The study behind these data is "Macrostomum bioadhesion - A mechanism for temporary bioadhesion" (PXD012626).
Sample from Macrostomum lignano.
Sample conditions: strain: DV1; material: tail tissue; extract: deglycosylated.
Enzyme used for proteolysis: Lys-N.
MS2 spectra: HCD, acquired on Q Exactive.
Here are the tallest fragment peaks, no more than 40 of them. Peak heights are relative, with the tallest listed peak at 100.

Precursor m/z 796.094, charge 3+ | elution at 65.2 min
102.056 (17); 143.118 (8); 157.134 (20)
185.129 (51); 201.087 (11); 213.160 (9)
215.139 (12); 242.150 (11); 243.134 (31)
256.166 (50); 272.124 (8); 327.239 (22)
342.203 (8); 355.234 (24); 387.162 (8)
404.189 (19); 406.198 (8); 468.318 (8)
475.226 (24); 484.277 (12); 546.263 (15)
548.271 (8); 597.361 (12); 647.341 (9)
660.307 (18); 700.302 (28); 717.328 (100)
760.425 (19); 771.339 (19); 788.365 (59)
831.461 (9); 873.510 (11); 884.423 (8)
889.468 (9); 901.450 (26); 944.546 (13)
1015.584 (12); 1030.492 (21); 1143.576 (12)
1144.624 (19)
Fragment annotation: y3 +RDN = 404.189; y4 +A = 475.226; y5 +A = 546.263; y6 +N = 660.307; y7 +G = 717.328; y8 +A = 788.365; y9 +L = 901.450; y10 +E = 1030.492; y11 +L = 1143.576; b2 +LA = 185.129; b3 +A = 256.166; b4 +V = 355.234; b5 +L = 468.318; b6 +E = 597.361; b7 +Y = 760.425; b8 +L = 873.510; b9 +A = 944.546; b10 +A = 1015.584; b11 +E = 1144.624; y3-NH3 = 387.162; y7-NH3 = 700.302; y8-NH3 = 771.339; y9-NH3 = 884.423; a2 = 157.134; a4 = 327.239; internal-AE = 201.087; internal-VL = 213.160; internal-LE-CO = 215.139; internal-AAV = 242.150; internal-LE = 243.134; internal-AAE = 272.124; internal-VLE = 342.203; internal-LEY = 406.198; imm E = 102.056
First choice: LAAVLEYLAAEVLELAGNAARDN
Probability: 99%
Next best: nothing close
Modified residues: none
Elemental formula: C105H172N28O35
Cleavages seen: 19 of 22
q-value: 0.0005
Specificity: one end was not made by the enzyme
Stretches of unproven order: L1-A2, R21-N23